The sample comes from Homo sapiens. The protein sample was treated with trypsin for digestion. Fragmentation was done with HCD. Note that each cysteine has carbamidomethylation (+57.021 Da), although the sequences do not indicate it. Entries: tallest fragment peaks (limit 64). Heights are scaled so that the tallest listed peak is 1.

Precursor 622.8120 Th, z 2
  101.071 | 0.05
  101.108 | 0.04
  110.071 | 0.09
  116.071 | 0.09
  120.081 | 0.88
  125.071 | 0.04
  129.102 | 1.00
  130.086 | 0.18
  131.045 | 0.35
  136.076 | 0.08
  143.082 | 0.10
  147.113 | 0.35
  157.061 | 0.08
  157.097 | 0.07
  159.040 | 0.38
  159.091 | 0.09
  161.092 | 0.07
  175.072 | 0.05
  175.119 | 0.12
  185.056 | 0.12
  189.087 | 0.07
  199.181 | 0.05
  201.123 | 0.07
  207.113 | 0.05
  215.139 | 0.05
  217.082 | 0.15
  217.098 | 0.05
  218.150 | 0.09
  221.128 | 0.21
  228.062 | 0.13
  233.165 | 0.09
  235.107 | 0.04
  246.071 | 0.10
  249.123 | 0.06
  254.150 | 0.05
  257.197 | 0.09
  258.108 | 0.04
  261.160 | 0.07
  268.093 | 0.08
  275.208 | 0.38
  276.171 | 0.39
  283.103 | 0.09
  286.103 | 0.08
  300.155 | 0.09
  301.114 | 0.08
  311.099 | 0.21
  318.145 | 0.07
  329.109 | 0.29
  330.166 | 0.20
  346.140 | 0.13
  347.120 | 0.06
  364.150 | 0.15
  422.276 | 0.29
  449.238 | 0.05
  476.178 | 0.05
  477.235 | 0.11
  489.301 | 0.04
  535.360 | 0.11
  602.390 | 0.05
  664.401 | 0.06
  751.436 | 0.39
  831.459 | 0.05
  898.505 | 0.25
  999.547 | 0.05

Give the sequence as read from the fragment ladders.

Since the precursor at m/z 622.8120 has charge 2+, its neutral mass is 1243.609 Da.

y ladder as read from the C-terminus, with water plus a proton (19.018) as the base:
y1 147.113: +128.095 = K
y2 275.208: +128.095 = K
y3 422.276: +147.068 = F
y4 535.360: +113.084 = L/I
y5 664.401: +129.041 = E
y6 751.436: +87.035 = S
y7 898.505: +147.069 = F
y8 999.547: +101.042 = T
Remaining mass between the last y ion and MH+: 245.07 = possibly M + N (order not shown)

b series, read from the N-terminus, starting from a proton (1.007):
b1 159.040: +158.033 = N(+0.98) with the terminal +43.01
b2 246.071: +87.031 = S
b3 347.120: +101.049 = T

Record: peptide [+43.0058]-N[+0.9840]STFSEIFKK, matched; mass 1243.608 Da, calculated. Caveat: nothing in these steps tells L from I.

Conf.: 99%
Fragment ions:
y1: 147.113
y2: 275.208
y3: 422.276
y4: 535.360
y5: 664.401
y6: 751.436
y7: 898.505
y8: 999.547
b1: 159.040
b2: 246.071
b3: 347.120
y1-H2O: 129.102
y1-NH3: 130.086
y2-H2O: 257.197
b2-H2O: 228.062
b3-H2O: 329.109
b4-H2O: 476.178
a1: 131.045
ST-CO internal: 161.092
ST internal: 189.087
FS-CO internal: 207.113
SE internal: 217.082
FS-H2O internal: 217.098
TF-CO internal: 221.128
IF-CO internal: 233.165
FS internal: 235.107
TF internal: 249.123
IF internal: 261.160
FK internal: 276.171
SEI internal: 330.166
FSE-H2O internal: 346.140
FSE internal: 364.150
FSEI internal: 477.235
immonium K: 101.108
immonium F: 120.081